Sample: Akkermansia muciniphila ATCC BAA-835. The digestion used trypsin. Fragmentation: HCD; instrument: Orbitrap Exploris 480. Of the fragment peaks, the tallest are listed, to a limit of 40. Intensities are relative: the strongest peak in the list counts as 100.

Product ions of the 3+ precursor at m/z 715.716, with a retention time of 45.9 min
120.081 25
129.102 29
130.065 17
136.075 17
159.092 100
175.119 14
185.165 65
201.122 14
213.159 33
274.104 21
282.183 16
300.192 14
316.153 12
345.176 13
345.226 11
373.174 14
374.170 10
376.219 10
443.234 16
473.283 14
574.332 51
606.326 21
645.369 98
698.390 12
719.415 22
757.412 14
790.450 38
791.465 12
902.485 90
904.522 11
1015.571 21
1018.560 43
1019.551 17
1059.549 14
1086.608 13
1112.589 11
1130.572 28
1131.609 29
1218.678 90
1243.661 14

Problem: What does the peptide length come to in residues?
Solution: The peptide is 22 residues long.

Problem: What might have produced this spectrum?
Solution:
- TDGVLTGISSGAALWAATQVAR	99%

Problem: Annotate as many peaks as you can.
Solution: 159.092 = immonium W; 175.119 = y1; 185.165 = VL-CO internal; 201.122 = IS internal; 213.159 = VL internal; 274.104 = b3; 345.176 = a4; 345.226 = y3; 373.174 = b4; 443.234 = y8-NH3²⁺; 473.283 = y4; 574.332 = y5; 645.369 = y6; 698.390 = y7-H2O; 757.412 = b8; 902.485 = y8; 1015.571 = y9; 1086.608 = y10; 1130.572 = b13; 1243.661 = b14

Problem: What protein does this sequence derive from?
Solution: Cysteine synthase (Amuc_2014, B2UP53), residues 260 to 281.

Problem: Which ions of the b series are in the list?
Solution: b3, b4, b8, b13 and b14.

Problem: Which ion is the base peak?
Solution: The peak at m/z 159.092 belongs to immonium W, i.e. the immonium ion of tryptophan.

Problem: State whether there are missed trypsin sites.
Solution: No, none.